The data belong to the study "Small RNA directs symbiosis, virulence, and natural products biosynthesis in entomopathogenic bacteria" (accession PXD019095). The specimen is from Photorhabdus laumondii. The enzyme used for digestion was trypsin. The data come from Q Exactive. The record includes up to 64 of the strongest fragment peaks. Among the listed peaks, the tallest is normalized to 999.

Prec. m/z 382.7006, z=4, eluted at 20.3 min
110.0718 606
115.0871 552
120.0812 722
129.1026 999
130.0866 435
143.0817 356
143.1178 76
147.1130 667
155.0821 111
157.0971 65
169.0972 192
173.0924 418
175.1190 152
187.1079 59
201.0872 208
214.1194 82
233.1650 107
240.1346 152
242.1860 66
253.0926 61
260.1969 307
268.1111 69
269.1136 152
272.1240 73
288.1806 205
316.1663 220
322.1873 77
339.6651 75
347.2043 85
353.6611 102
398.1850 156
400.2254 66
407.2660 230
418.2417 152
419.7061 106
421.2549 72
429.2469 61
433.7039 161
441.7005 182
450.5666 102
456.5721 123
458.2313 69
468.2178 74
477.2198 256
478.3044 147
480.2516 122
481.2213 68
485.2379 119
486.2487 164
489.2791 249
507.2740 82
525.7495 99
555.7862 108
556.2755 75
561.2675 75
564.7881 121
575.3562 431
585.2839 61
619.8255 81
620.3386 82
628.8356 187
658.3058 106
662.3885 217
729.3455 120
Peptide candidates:
- AAEKDVDHSPAFLK (0.99)
Calculated monoisotopic mass: 1526.7729 Da; Precursor mass error: +0.3 ppm; Neutral mass: 1526.773 Da; Order not fixed by the main ion series: V6-D7
Annotation:
110.0718 606 immonium H
115.0871 552 a2
120.0812 722 immonium F
129.1026 999 y1-18
130.0866 435 y1-17
143.0817 356 b2
143.1178 76 ?
147.1130 667 y1
155.0821 111 ?
157.0971 65 ?
169.0972 192 int. PA
173.0924 418 int. AE-28
175.1190 152 ?
187.1079 59 ?
201.0872 208 int. AE
214.1194 82 ?
233.1650 107 ?
240.1346 152 ?
242.1860 66 y2-18
253.0926 61 int. DH
260.1969 307 y2
268.1111 69 ?
269.1136 152 ?
272.1240 73 b3
288.1806 205 y5^2+
316.1663 220 int. PAF
322.1873 77 ?
339.6651 75 ?
347.2043 85 ?
353.6611 102 ?
398.1850 156 ?
400.2254 66 ?
407.2660 230 y3
418.2417 152 ?
419.7061 106 ?
421.2549 72 ?
429.2469 61 int. PAFL
433.7039 161 b8^2+
441.7005 182 ?
450.5666 102 ?
456.5721 123 ?
458.2313 69 int. KDVD
468.2178 74 b9-18^2+
477.2198 256 b9^2+
478.3044 147 y4
480.2516 122 ?
481.2213 68 ?
485.2379 119 ?
486.2487 164 y13^3+
489.2791 249 ?
507.2740 82 y9^2+
525.7495 99 b10^2+
555.7862 108 y10-18^2+
556.2755 75 y10-17^2+
561.2675 75 b11^2+
564.7881 121 y10^2+
575.3562 431 y5
585.2839 61 ?
619.8255 81 y11-18^2+
620.3386 82 ?
628.8356 187 y11^2+
658.3058 106 ?
662.3885 217 y6
729.3455 120 b7